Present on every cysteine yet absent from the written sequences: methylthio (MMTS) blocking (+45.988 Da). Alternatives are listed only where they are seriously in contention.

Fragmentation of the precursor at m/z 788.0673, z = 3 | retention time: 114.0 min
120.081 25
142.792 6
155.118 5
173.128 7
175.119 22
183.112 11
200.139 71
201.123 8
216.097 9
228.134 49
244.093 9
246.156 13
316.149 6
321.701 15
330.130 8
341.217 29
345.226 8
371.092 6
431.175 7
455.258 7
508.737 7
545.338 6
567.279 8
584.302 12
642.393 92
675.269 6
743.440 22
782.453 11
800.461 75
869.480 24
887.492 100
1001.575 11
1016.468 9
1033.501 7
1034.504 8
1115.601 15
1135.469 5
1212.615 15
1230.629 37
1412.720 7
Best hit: NLLNESFNTVDDLSGTPSLVAR, 99%
Theoretical neutral mass: 2361.1812 Da
Explained intensity: 93%
Bond coverage: 15 of 21
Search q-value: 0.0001
Precursor neutral mass: 2361.180 Da
Labelled peaks:
* 175.119 = y1
* 246.156 = y2
* 345.226 = y3
* 545.338 = y5
* 642.393 = y6
* 321.701 = y6^2
* 743.440 = y7
* 800.461 = y8
* 887.492 = y9
* 1115.601 = y11
* 1230.629 = y12
* 228.134 = b2
* 341.217 = b3
* 455.258 = b4
* 584.302 = b5
* 1033.501 = b9
* 782.453 = y8-H2O
* 869.480 = y9-H2O
* 1212.615 = y12-H2O
* 567.279 = b5-NH3
* 1016.468 = b9-NH3
* 200.139 = a2
* 173.128 = internal TV-CO
* 183.112 = internal TV-H2O
* 201.123 = internal TV
* 216.097 = internal NT
* 244.093 = internal NE
* 316.149 = internal TVD
* 330.130 = internal VDD
* 431.175 = internal TVDD
* 120.081 = imm F
* 1034.504 = b9 isotope

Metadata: Species: Marchantia polymorpha. Digestion of the proteins employed trypsin. The instrument in this experiment was Orbitrap Exploris 480; ions were fragmented by HCD.